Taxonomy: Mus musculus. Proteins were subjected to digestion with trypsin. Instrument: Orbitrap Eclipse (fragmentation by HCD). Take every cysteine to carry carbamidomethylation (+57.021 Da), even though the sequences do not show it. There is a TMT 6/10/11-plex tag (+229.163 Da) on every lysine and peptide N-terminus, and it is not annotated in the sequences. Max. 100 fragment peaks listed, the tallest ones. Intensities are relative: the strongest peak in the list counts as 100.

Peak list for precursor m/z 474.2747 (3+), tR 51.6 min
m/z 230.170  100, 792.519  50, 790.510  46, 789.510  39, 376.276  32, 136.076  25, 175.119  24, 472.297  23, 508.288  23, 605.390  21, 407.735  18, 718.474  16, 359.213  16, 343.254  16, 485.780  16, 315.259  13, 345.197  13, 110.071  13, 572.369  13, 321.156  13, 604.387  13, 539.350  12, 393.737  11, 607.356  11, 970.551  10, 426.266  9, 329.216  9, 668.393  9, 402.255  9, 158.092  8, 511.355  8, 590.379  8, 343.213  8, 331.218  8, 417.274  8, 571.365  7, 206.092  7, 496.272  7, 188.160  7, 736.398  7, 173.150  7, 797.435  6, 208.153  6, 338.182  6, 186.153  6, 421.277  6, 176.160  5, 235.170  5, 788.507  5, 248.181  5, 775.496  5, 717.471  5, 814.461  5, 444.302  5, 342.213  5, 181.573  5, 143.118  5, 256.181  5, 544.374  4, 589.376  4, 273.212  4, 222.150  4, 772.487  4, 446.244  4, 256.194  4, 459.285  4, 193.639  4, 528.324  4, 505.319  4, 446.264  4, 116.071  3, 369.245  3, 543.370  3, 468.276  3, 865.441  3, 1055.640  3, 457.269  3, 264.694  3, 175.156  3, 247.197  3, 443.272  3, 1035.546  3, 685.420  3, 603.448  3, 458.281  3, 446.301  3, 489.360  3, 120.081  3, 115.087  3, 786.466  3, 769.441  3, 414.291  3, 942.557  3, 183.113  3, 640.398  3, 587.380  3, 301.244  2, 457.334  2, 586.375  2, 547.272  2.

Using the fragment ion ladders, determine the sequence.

A neutral mass of 1419.802 Da follows from the precursor at m/z 474.2747 with charge 3+.

Beginning at water plus a proton (19.018), read the y ions from the C-terminus:
y1 175.119: +156.101 = R
y2 338.182: +163.063 = Y
y4 508.288: +170.106 = tentatively A + V, or G + L/I, order unknown
y5 607.356: +99.068 = V
y6 736.398: +129.042 = E
y7 865.441: +129.043 = E
y9 1035.546: +170.105 = tentatively A + V, or G + L/I, order unknown
What remains between the final y ion and the whole peptide (MH+)? 385.26 = R with the terminal +229.16

b ions read from the N-terminal end; the starting point is a proton (1.007):
b 685.420: +684.413 = a gap, not read here
b 814.461: +129.041 = E
b 970.551: +156.090 = tentatively R, or G + V, order unknown
From the end of the b ladder to the whole peptide (MH+, less water): 432.25 = a gap, not read here

From b 970.551, y 508.288 and the neutral mass: 57.02 = G
From b 970.551, y 338.182 and the neutral mass: 113.08 = L/I

That gives R(170.105 Da)EEVGLYR; these steps do not settle the rest. L = Leu or Ile.

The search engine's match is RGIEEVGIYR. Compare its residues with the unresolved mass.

GI weighs 170.106, for the gap of 170.105.
Its calculated mass is 1419.804 Da, and the precursor gives 1419.802.

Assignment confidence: almost certain
Peaks accounted for:
y1: 175.119
y2: 338.182
y4: 508.288
y5: 607.356
y6: 736.398
y7: 865.441
y9: 1035.546
b1²⁺: 193.639
b2²⁺: 222.150
b4: 685.420
b4²⁺: 343.213
b5: 814.461
b5²⁺: 407.735
b6²⁺: 457.269
b7: 970.551
b7²⁺: 485.780
y1-NH3: 158.092
y2-NH3: 321.156
b2-NH3: 426.266
b3-NH3: 539.350
b4-NH3: 668.393
b5-NH3: 797.435
a5: 786.466
a7: 942.557
precursor-H2O³⁺: 468.276
imm(Y): 136.076
intact tag: 230.170